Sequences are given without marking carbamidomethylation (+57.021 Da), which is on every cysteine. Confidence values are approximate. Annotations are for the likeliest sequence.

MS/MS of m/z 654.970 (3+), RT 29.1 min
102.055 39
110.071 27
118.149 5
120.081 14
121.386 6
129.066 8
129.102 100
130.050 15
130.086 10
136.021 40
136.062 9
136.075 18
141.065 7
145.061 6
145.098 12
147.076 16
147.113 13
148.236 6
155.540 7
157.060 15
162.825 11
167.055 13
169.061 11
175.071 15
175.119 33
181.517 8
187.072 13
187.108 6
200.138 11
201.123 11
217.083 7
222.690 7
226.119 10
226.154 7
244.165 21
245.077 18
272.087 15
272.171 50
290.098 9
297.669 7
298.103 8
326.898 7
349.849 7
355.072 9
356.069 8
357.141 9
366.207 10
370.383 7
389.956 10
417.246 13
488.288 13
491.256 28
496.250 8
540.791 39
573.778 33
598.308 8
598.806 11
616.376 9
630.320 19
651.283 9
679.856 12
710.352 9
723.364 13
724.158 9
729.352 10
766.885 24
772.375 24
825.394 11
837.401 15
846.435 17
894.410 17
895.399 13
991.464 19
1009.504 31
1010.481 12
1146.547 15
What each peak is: 175.119 (y1) | 417.246 (y3) | 488.288 (y4) | 616.376 (y5) | 366.207 (y6++) | 846.435 (y7) | 1009.504 (y8) | 1146.547 (y9) | 573.778 (y9++) | 630.320 (y10++) | 679.856 (y11++) | 723.364 (y12++) | 766.885 (y13++) | 187.072 (b2) | 496.250 (y8-H2O++) | 169.061 (b2-H2O) | 298.103 (b3-H2O) | 102.055 (a1) | 272.087 (internal DSS-H2O) | 290.098 (internal DSS) | 110.071 (H immonium) | 136.075 (Y immonium)
Best hit: EGEDSSVIHYDDKAIER
Estimated probability: 0.99
PTMs: none | Cleavages seen: 13 of 16 | Precursor neutral mass: 1961.888 Da

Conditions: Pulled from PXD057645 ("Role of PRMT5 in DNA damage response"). Organism: Homo sapiens. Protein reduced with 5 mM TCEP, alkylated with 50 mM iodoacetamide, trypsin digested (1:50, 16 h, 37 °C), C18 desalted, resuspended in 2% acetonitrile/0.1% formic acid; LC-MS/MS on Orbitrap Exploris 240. Protease used: trypsin. Instrument and fragmentation method: Orbitrap Exploris 240, HCD.